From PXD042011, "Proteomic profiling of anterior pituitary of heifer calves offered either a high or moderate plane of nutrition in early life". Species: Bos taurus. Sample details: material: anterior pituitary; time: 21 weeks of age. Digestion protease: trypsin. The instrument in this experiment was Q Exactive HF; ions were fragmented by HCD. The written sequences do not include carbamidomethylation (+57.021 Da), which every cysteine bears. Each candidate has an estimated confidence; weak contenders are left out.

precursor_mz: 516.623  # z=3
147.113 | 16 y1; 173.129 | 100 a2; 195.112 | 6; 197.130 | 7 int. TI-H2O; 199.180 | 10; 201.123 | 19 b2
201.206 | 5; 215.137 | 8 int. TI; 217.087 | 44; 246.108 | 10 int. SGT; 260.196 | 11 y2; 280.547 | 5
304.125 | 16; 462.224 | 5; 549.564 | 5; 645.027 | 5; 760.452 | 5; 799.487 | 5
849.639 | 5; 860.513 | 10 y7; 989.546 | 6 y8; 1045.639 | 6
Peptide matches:
1. SLSGTIETLKEELK, highly likely, 90%
Theoretical neutral mass: 1546.8454 Da
Backbone bonds with an ion: 5 of 13
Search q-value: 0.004
From protein: Uveal autoantigen with coiled-coil domains and ankyrin repeats protein (UACA, Q8HYY4)
Organism: Bos taurus
Neutral mass: 1546.847 Da
Order not fixed by the main ion series: S1-L2, S3-I6, T8-E12